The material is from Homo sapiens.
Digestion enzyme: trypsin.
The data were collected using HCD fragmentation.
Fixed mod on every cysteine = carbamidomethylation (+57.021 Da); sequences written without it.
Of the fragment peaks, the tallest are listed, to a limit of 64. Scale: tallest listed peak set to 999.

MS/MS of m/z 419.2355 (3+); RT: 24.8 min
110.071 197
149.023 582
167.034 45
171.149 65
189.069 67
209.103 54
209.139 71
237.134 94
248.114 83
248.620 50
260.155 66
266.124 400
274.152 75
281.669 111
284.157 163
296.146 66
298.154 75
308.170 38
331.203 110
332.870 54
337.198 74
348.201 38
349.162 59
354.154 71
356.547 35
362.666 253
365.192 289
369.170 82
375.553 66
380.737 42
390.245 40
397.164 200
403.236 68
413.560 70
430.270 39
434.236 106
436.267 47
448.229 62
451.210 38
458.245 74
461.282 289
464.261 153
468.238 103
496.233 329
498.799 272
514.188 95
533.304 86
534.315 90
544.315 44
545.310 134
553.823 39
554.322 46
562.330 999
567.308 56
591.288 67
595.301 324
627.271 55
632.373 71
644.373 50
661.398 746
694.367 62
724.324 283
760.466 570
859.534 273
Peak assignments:
390.25  y3+
461.28  y4+
562.33  y5+
281.67  y5++
661.40  y6+
331.20  y6++
760.47  y7+
380.74  y7++
859.53  y8+
430.27  y8++
498.80  y9++
332.87  y9+++
534.32  y10++
356.55  y10+++
375.55  y11+++
189.07  b2+
397.16  b4+
496.23  b5+
248.62  b5++
595.30  b6+
298.15  b6++
694.37  b7+
544.32  y5-H2O+
644.37  y6-NH3+
553.82  y11-H2O++
369.17  a4+
468.24  a5+
567.31  a6+
413.56  precursor-NH3+++
209.10  internal-AH
209.14  internal-HV-CO
237.13  internal-HV
266.12  internal-GAH
308.17  internal-AHV
365.19  internal-GAHV
110.07  immonium H
554.32  y11-H2O++ 13C
ID: MGAHVVVTARSK, 99%
Error: -1.6 ppm
From protein: 11-beta-hydroxysteroid dehydrogenase 1 (HSD11B1, P28845)
Neutral mass: 1254.685 Da
Order not shown by the fragments: R10-K12